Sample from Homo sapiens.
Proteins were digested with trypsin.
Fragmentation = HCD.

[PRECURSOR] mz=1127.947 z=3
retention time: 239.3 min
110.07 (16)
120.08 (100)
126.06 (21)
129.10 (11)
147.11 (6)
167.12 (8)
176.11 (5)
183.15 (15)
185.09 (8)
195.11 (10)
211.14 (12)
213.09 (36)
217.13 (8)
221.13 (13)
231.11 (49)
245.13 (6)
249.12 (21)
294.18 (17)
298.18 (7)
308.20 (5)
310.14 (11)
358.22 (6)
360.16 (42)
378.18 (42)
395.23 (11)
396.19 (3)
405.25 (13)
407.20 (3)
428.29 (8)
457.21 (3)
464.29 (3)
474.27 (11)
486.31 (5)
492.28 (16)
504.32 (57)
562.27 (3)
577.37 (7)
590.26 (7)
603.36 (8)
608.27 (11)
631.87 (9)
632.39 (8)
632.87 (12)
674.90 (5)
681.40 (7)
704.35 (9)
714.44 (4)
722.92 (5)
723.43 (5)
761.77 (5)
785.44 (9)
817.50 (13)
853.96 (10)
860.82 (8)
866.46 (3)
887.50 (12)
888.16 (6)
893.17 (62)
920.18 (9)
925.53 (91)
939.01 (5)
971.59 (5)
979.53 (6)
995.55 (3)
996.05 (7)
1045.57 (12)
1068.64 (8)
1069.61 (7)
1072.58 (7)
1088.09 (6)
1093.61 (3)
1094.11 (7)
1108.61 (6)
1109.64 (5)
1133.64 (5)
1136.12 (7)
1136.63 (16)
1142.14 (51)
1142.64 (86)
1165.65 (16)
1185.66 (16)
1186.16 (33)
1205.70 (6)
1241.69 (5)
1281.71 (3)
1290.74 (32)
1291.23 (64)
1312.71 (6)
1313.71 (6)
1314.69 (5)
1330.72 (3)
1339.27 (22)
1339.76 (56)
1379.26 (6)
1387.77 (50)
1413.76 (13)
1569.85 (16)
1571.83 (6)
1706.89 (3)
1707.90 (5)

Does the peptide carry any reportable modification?
No, nothing to report.

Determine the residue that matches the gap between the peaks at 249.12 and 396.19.
The residue matching the gap of 147.07 is phenylalanine (F), residue mass 147.07.

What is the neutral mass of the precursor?
First m/z − 1.00728, then × 3: 3380.819 Da.

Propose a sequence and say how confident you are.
{"FTFPDPPPLSPPVLGLHGVTFGYQGQKPLFK": 0.99}

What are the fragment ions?
Imm-H (110.07) | Imm-F (120.08) | y1-H2O (129.10) | y1 (147.11) | int. PP-CO (167.12) | int. PL-CO (183.15) | int. SP (185.09) | int. PP (195.11) | int. PL (211.14) | int. PD (213.09) | int. FP-CO (217.13) | a2 (221.13) | b2-H2O (231.11) | int. FP (245.13) | b2 (249.12) | y2 (294.18) | int. PLS (298.18) | y5-NH3 2+ (308.20) | int. PDP (310.14) | int. PLF (358.22) | int. FPD (360.16) | b3-H2O (378.18) | int. PPLS (395.23) | b3 (396.19) | int. PPPL (405.25) | int. PDPP (407.20) | int. FPDP (457.21) | int. PPVLG (464.29) | y4-H2O (486.31) | int. PPPLS (492.28) | y4 (504.32) | int. PPVLGL (577.37) | b5-H2O (590.26) | b5 (608.27) | y7 (817.50) | y15 2+ (853.96) | y17 2+ (939.01) | y18 2+ (995.55) | y18 2+ isotope (996.05) | y20 2+ (1093.61) | y20 2+ isotope (1094.11) | y9 (1108.61) | y21-NH3 2+ (1133.64) | y21 2+ (1142.14) | y21 2+ isotope (1142.64) | y10 (1165.65) | y22 2+ (1185.66) | y22 2+ isotope (1186.16) | y24-H2O 2+ (1281.71) | y24 2+ (1290.74) | y11 (1312.71) | y11 isotope (1313.71) | y25-NH3 2+ (1330.72) | y25 2+ (1339.27) | y26-NH3 2+ (1379.26) | y26 2+ (1387.77) | y12 (1413.76) | y14 (1569.85) | y15 (1706.89) | y15 isotope (1707.90)

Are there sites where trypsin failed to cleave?
No site was missed.

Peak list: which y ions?
y1, y2, y4, y7, y9, y10, y11, y12, y14, y15, y17, y18, y20, y21, y22, y24, y25 and y26.